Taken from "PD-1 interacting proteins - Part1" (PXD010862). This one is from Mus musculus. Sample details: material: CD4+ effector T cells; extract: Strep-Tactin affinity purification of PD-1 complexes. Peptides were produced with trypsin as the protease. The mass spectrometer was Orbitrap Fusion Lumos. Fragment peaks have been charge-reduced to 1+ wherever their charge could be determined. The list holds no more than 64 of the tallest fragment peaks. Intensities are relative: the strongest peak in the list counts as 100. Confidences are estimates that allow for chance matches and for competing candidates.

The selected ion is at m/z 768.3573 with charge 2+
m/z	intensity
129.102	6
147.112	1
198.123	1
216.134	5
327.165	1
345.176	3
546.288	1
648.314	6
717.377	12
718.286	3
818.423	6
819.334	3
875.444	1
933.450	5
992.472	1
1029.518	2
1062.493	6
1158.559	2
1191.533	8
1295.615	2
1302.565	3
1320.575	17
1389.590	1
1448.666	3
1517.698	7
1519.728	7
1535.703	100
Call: SKEEEDTPGSSLEK
Match confidence: very high
Mods: none
Molecular formula: C62H102N16O29
Bonds covered: 8 of 13
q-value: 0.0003
From protein: Supervillin (Svil, Q8K4L3)
Residues: 56-69
Taxon: Mus musculus
Fragment matches:
129.102	6	y1-H2O
147.112	1	y1
198.123	1	b2-H2O
216.134	5	b2
327.165	1	b3-H2O
345.176	3	b3
546.288	1	unassigned
648.314	6	unassigned
717.377	12	y7
718.286	3	b6
818.423	6	y8
819.334	3	b7
875.444	1	unassigned
933.450	5	y9
992.472	1	unassigned
1029.518	2	unassigned
1062.493	6	y10
1158.559	2	unassigned
1191.533	8	y11
1295.615	2	unassigned
1302.565	3	y12-H2O
1320.575	17	y12
1389.590	1	b13
1448.666	3	y13
1517.698	7	unassigned
1519.728	7	unassigned
1535.703	100	prec